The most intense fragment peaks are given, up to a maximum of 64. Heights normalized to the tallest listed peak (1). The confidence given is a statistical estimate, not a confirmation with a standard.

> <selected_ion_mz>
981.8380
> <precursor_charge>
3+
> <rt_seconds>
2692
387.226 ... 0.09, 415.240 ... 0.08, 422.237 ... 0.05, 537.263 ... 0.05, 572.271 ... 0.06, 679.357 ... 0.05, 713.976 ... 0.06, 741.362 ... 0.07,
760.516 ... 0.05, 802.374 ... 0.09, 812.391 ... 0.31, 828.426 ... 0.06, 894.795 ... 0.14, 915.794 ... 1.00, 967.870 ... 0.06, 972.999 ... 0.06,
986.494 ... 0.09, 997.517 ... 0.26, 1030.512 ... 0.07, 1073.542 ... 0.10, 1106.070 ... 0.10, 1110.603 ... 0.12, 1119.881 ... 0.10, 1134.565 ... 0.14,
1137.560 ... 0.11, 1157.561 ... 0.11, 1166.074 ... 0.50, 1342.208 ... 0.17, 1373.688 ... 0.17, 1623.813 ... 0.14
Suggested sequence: VVPGFLGGSADLASSNM[+15.9949]TLLK[+57.0215]AFGDFQK
Confidence in the match: 40%
Also possible: anything else (prob. 60%)
Observed mass: 2942.492 Da
Fragment assignments: 915.79 (y26+++), 1166.07 (y22++), 812.39 (y7+), 997.52 (y8+), 1110.60 (y9+), 1157.56 (y22-NH3++), 1137.56 (y21++), 741.36 (y6+), 422.24 (y3+), 537.26 (y4+)

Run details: Derived from Arabidopsis thaliana. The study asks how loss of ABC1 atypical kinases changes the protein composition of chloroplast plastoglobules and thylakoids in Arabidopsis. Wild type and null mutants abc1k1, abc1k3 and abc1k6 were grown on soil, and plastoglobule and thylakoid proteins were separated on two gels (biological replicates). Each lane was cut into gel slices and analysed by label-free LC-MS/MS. Sample conditions: strain: Col-0; time: 2.5 weeks growth; medium: soil, 16 hour photoperiod. Digest: trypsin. Measured on Q Exactive.